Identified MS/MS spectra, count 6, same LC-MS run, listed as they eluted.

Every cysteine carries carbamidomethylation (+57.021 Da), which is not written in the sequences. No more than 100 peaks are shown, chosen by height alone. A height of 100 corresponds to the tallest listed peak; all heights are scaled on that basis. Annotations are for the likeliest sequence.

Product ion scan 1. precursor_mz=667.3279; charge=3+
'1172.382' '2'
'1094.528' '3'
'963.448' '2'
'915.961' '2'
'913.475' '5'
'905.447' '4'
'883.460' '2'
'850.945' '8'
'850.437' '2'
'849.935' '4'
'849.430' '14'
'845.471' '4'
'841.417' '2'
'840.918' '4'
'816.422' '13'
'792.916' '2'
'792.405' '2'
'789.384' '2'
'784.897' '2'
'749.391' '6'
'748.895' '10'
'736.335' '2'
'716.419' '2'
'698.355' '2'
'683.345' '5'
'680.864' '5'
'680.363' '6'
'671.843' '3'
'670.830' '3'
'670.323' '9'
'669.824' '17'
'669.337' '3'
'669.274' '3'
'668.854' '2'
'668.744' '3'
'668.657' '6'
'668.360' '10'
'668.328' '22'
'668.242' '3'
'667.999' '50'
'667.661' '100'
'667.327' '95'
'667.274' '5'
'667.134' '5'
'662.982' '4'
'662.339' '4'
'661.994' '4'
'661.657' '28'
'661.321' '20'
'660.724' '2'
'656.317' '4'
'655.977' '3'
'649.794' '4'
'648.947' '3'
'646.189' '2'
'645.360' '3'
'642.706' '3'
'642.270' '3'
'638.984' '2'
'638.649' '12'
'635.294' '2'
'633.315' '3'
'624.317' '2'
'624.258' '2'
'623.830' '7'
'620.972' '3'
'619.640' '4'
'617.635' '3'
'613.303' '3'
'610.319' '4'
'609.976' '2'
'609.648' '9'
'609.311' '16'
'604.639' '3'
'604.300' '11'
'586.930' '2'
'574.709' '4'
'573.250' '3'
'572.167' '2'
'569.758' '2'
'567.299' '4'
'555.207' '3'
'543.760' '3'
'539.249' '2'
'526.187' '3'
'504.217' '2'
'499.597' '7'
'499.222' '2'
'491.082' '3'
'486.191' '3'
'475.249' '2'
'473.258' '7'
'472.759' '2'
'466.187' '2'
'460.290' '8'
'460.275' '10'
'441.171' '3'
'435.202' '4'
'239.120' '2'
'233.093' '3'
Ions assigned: 816.422 is y7; 472.759 is y8^2 +K; 623.830 is y11^2 +NST; 680.363 is y12^2 +I; 748.895 is y13^2 +H; 792.405 is y14^2 +S; 849.430 is y15^2 +N; 913.475 is y16^2 +Q; 609.311 is y16^3; 671.843 is y12-17^2; 840.918 is y15-17^2; 486.191 is b5-18; 736.335 is b7-18; 661.321 is p-18^3; 661.657 is p-17^3; 667.327 is p^3; 609.648 is y16^3 13C; 661.994 is p-17^3 13C; 667.661 is p^3 13C; 667.999 is p^3 13C2; 668.328 is p^3 13C3; 680.864 is y12^2 13C; 749.391 is y13^2 13C; 841.417 is y15-17^2 13C; 849.935 is y15^2 13C; 850.437 is y15^2 13C2
Proposed sequence: SSQNSHINSTKEEVNLGR
Estimated confidence: firm
Theoretical neutral mass: 1998.9719 Da; Error: -5.0 ppm; Precursor neutral mass: 1998.962 Da

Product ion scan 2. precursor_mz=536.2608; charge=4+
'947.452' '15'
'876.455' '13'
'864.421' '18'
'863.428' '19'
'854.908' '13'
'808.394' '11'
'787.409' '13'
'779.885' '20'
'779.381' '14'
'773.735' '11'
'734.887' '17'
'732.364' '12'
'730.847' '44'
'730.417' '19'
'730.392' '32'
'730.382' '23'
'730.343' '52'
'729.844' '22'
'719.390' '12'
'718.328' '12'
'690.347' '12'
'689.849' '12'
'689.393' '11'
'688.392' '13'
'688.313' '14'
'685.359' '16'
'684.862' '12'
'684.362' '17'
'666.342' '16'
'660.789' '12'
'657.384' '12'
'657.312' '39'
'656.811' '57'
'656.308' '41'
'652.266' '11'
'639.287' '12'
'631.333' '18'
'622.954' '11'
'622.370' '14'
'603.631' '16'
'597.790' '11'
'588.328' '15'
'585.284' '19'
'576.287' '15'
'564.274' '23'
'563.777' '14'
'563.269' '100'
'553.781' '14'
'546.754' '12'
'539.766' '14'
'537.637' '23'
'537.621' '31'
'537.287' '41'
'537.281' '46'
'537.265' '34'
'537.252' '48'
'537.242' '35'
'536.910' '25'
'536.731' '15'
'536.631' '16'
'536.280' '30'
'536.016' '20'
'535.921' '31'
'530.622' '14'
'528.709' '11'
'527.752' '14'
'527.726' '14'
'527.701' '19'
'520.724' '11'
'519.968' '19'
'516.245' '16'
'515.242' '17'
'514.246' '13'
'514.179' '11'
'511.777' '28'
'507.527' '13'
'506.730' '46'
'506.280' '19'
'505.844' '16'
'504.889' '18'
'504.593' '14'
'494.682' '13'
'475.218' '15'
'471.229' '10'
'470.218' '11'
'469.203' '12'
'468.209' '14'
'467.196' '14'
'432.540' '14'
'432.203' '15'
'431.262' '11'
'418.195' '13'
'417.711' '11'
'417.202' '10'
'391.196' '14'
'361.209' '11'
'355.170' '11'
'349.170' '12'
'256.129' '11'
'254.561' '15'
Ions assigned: 506.730 is y8^2; 563.269 is y9^2 +L; 656.308 is y10^2 +W; 729.844 is y11^2 +F; 779.381 is y12^2 +V; 863.428 is y14^2 +PA; 417.202 is b4; 514.246 is b5 +P; 585.284 is b6 +A; 684.362 is b7 +V; 854.908 is y14-17^2; 666.342 is b7-18; 471.229 is internal ENRA; 656.811 is y10^2 13C; 657.312 is y10^2 13C2; 779.885 is y12^2 13C
Proposed sequence: LSDTPAVFWLDENRAHDR
Estimated confidence: good
Theoretical neutral mass: 2141.0290 Da; Error: -7.0 ppm; Precursor neutral mass: 2141.014 Da

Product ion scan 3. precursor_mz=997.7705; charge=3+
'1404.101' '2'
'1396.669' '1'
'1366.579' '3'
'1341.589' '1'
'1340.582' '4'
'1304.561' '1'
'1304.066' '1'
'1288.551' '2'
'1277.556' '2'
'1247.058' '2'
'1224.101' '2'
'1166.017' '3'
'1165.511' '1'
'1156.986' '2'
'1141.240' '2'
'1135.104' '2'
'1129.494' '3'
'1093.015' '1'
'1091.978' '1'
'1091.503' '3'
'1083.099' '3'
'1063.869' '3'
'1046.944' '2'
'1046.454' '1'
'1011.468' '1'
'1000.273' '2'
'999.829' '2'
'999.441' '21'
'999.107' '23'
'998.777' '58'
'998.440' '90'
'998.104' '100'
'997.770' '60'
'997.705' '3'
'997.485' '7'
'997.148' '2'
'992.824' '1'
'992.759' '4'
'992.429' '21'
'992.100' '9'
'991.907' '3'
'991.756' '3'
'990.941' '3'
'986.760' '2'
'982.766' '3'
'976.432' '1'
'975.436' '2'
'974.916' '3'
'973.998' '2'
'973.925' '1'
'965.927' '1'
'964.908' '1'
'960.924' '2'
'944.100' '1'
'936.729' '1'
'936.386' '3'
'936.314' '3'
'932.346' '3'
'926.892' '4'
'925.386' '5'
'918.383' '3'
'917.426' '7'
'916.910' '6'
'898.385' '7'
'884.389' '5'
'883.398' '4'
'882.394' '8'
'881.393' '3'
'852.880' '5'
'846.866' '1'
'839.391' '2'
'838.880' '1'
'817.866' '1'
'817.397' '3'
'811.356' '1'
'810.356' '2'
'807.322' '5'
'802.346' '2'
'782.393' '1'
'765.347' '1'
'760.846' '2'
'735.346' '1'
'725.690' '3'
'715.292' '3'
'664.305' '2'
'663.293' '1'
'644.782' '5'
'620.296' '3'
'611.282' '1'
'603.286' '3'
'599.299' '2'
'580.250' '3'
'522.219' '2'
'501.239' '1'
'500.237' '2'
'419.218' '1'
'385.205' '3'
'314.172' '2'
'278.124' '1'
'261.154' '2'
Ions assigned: 261.154 is y3 +GGK; 419.218 is y5 +AS; 620.296 is y7 +NS; 882.394 is y9 +FD; 580.250 is y11^2 +NY; 926.892 is y17^2; 1304.066 is y23^2; 1404.101 is y25^2 +EA; 314.172 is b3 +LAE; 385.205 is b4 +A; 500.237 is b5 +D; 663.293 is b6 +Y; 810.356 is b7 +F; 852.880 is b15^2; 916.910 is b16^2 +Q; 973.925 is b17^2 +N; 1340.582 is y13-18; 918.383 is y17-17^2; 964.908 is b17-18^2; 1046.454 is b18-18^2; 991.756 is p-18^3; 992.100 is p-17^3; 997.770 is p^3; 501.239 is b5 13C; 811.356 is b7 13C; 883.398 is y9 13C; 992.429 is p-17^3 13C; 992.759 is p-17^3 13C2; 998.104 is p^3 13C; 998.440 is p^3 13C2; 998.777 is p^3 13C3; 1304.561 is y23^2 13C; 1341.589 is y13-18 13C
Proposed sequence: LAEADYFSLEHNENAQNYFDNSASGGK
Estimated confidence: firm
Theoretical neutral mass: 2990.2955 Da; Error: -1.9 ppm; Precursor neutral mass: 2990.290 Da

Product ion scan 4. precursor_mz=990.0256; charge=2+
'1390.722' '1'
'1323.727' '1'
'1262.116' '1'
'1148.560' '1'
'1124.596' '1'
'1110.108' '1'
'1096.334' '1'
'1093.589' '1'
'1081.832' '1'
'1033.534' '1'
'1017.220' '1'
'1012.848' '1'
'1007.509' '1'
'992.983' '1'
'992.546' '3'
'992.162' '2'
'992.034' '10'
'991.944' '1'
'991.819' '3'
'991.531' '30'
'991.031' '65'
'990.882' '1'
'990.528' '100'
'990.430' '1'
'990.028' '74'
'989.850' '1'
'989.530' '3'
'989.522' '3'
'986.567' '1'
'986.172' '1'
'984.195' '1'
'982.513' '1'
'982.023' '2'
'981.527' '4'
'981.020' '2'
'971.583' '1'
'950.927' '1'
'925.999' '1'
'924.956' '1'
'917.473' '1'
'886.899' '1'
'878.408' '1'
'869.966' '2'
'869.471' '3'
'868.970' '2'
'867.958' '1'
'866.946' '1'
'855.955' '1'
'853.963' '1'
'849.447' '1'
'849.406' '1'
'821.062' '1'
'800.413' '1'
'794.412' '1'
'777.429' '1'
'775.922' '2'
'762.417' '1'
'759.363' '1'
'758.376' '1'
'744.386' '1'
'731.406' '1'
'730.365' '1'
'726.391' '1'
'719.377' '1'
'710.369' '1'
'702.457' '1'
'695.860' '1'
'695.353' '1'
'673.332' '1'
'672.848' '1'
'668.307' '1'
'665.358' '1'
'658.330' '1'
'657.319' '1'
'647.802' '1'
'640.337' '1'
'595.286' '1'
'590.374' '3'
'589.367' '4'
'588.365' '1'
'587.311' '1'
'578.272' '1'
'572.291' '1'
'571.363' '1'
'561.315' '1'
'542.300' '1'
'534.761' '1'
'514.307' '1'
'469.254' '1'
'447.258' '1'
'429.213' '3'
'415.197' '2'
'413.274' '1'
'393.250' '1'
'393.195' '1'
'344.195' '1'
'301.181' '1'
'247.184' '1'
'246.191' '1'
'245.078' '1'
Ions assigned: 393.250 is y3 +FVK; 589.367 is y5 +PV; 702.457 is y6 +I; 1093.589 is y9 +FDE; 719.377 is y12^2 +DTK; 775.922 is y13^2 +I; 868.970 is y14^2 +W; 429.213 is b3 +EIW; 542.300 is b4 +I; 657.319 is b5 +D; 758.376 is b6 +T; 1033.534 is b8 +KF; 1148.560 is b9 +D; 744.386 is b12^2 +EIP; 710.369 is y12-18^2; 981.020 is p-18^2; 981.527 is p-17^2; 990.028 is p^2; 344.195 is internal PVF; 415.197 is internal WID; 869.471 is y14^2 13C; 869.966 is y14^2 13C2; 982.023 is p-17^2 13C; 990.528 is p^2 13C; 991.031 is p^2 13C2; 991.531 is p^2 13C3
Proposed sequence: EIWIDTKFDEIPVFVK
Estimated confidence: firm
Theoretical neutral mass: 1978.0452 Da; Error: -4.3 ppm; Precursor neutral mass: 1978.037 Da

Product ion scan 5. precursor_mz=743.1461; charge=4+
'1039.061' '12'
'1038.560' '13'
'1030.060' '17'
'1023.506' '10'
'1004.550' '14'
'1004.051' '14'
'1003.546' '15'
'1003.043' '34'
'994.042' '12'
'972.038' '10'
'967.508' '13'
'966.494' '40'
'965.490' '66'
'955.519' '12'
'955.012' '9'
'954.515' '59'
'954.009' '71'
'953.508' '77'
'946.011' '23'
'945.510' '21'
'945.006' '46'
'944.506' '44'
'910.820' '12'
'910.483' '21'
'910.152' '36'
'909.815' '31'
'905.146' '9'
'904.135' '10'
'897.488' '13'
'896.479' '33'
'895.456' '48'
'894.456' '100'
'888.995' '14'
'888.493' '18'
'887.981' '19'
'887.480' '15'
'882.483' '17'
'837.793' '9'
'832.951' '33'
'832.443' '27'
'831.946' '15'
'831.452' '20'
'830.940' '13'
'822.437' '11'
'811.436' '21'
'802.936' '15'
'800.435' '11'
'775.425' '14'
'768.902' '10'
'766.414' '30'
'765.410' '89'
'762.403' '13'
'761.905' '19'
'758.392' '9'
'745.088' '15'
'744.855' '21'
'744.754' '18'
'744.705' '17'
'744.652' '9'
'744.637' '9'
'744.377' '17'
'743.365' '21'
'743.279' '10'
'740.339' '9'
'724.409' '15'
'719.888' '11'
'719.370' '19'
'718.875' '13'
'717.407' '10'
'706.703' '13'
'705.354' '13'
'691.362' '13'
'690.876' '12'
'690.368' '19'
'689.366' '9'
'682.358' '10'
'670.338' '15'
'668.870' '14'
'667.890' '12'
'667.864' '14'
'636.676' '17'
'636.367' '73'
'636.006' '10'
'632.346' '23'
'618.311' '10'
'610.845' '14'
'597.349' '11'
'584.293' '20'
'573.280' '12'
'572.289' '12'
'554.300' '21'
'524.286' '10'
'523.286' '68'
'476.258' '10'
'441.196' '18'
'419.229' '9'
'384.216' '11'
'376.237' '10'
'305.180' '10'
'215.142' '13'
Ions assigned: 305.180 is y3 +SAK; 523.286 is y5 +FA; 636.367 is y6 +I; 765.410 is y7 +E; 894.456 is y8 +E; 965.490 is y9 +A; 837.793 is y24^3; 909.815 is y26^3 +SE; 572.289 is b5; 705.354 is b13^2; 761.905 is b14^2 +L; 811.436 is b15^2 +V; 896.479 is b17^2 +GI; 953.508 is b18^2 +N; 636.006 is b18^3; 1003.043 is b19^2 +V; 1038.560 is b20^2 +A; 441.196 is b4-18; 830.940 is b16-18^2; 887.480 is b17-18^2; 887.981 is b17-17^2; 944.506 is b18-18^2; 994.042 is b19-18^2; 1030.060 is b20-17^2; 215.142 is a2; 419.229 is internal IFAS; 524.286 is y5 13C; 762.403 is b14^2 13C; 766.414 is y7 13C; 895.456 is y8 13C; 910.152 is y26^3 13C; 910.483 is y26^3 13C2; 910.820 is y26^3 13C3; 945.006 is b18-18^2 13C; 945.510 is b18-18^2 13C2; 946.011 is b18-18^2 13C3; 954.009 is b18^2 13C; 954.515 is b18^2 13C2; 955.012 is b18^2 13C3; 966.494 is y9 13C; 1003.546 is b19^2 13C; 1004.051 is b19^2 13C2; 1004.550 is b19^2 13C3; 1039.061 is b20^2 13C
Proposed sequence: ELSELAPLHNPAHLVGINVAEEIFASAK
Estimated confidence: firm
Theoretical neutral mass: 2968.5658 Da; Error: -3.5 ppm; Precursor neutral mass: 2968.555 Da

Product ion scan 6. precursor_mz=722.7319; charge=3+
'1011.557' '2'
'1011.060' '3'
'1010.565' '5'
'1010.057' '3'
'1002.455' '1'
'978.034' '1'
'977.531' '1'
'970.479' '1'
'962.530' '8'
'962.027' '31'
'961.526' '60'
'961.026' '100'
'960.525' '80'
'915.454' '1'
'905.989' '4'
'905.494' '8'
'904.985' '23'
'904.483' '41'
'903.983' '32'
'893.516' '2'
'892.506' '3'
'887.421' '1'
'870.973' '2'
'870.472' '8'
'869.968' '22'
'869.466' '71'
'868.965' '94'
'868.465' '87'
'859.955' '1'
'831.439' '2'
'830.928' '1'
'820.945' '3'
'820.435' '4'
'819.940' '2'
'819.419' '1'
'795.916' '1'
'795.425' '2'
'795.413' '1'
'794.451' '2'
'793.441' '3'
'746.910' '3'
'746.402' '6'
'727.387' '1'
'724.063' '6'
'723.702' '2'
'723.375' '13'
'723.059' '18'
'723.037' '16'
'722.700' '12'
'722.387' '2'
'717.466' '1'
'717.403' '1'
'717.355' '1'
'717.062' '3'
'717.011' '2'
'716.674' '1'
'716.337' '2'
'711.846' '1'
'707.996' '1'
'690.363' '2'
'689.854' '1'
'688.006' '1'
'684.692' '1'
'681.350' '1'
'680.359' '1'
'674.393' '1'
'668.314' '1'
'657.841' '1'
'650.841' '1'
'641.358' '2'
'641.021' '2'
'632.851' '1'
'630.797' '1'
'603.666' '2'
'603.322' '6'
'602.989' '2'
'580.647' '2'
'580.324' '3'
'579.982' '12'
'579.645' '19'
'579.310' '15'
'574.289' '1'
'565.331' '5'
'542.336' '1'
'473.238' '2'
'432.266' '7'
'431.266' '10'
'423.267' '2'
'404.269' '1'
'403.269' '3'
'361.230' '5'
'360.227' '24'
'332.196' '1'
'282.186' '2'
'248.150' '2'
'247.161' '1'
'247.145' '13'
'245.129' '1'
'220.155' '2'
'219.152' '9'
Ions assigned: 423.267 is y3 +YLK; 565.331 is y5 +AA; 680.359 is y6 +D; 793.441 is y7 +L; 892.506 is y8 +V; 689.854 is y12^2; 746.402 is y13^2 +I; 819.940 is y14^2 +F; 868.465 is y15^2 +P; 903.983 is y16^2 +A; 602.989 is y16^3; 960.525 is y17^2 +L; 1010.057 is y18^2 +V; 247.145 is b2 +FV; 360.227 is b3 +L; 431.266 is b4 +A; 681.350 is y12-17^2; 859.955 is y15-17^2; 219.152 is a2; 403.269 is a4; 717.062 is p-17^3; 245.129 is internal PF; 473.238 is internal PFID; 220.155 is a2 13C; 248.150 is b2 13C; 361.230 is b3 13C; 404.269 is a4 13C; 746.910 is y13^2 13C; 794.451 is y7 13C; 820.435 is y14^2 13C; 868.965 is y15^2 13C; 869.466 is y15^2 13C2; 869.968 is y15^2 13C3; 893.516 is y8 13C; 904.483 is y16^2 13C; 904.985 is y16^2 13C2; 905.494 is y16^2 13C3; 961.026 is y17^2 13C; 961.526 is y17^2 13C2; 962.027 is y17^2 13C3; 1010.565 is y18^2 13C; 1011.060 is y18^2 13C2; 1011.557 is y18^2 13C3
Proposed sequence: FVLAPFIDENKVLDAAYLK
Estimated confidence: firm
Theoretical neutral mass: 2165.1772 Da; Error: -1.6 ppm; Precursor neutral mass: 2165.174 Da

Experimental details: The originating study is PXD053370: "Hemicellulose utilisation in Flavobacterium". The sample analysed here came from Flavobacterium sp. F52. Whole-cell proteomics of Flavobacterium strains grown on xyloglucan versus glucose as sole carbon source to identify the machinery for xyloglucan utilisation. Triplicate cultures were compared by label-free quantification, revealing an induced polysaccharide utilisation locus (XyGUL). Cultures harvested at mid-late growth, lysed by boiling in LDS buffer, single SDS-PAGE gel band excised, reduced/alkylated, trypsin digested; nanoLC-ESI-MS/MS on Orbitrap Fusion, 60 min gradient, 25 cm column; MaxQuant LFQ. The digest was prepared with trypsin. Acquired on Orbitrap Fusion.